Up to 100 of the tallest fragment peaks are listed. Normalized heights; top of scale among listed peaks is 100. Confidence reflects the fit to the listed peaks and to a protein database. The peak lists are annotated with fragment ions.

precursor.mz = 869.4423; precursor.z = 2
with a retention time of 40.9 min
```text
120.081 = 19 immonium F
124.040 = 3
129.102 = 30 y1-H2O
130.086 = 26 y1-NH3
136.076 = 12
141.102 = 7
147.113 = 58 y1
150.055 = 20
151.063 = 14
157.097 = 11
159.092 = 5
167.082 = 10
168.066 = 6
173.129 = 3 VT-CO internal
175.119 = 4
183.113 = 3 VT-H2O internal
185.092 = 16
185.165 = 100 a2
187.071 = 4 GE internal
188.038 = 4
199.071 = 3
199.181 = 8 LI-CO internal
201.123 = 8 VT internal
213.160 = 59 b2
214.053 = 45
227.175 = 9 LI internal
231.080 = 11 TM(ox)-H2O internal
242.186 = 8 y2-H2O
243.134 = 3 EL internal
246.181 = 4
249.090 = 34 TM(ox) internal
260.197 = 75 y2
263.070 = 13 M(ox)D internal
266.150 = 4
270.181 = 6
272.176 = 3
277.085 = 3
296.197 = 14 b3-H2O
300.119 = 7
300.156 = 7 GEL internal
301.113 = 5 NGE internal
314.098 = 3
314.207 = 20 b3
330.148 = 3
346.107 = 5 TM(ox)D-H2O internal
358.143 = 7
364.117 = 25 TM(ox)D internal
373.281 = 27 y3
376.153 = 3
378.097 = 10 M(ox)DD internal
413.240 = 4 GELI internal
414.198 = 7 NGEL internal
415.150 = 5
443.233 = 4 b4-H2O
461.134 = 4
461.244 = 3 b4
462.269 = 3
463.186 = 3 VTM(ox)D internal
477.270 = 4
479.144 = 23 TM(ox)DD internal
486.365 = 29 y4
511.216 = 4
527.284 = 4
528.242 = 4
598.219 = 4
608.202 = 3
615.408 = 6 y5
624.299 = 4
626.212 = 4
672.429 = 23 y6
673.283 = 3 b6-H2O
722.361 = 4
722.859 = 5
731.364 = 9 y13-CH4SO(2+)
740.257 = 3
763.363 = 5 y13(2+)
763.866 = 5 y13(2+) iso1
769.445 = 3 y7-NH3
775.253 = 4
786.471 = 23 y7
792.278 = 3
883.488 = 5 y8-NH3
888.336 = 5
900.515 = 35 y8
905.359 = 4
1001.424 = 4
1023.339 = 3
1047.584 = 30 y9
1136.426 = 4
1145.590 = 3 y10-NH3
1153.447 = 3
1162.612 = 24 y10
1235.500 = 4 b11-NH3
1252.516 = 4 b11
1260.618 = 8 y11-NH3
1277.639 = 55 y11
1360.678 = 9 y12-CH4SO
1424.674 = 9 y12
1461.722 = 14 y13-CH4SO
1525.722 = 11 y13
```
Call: LVTM(ox)DDFNNGELIIK, almost certain, 99%
PTMs: oxidation on M4
Matched intensity: 77%
Bonds covered: 13 of 14
Source protein: Tyrosine--tRNA ligase (tyrS, A3DDC9)
Observed mass: 1736.870 Da

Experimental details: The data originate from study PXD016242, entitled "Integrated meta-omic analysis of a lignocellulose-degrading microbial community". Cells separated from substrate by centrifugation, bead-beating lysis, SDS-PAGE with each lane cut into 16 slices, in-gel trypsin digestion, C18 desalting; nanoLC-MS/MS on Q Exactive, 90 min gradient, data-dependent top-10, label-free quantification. Recorded for this sample: organism: SEM1b microbial consortium (Ruminiclostridium thermocellum, Coprothermobacter proteolyticus, Methanothermobacter thermautotrophicus and others); material: cells from culture; medium: spruce cellulose medium; time: 23 h. The proteins were cleaved with trypsin. Fragmentation: HCD; instrument: Q Exactive.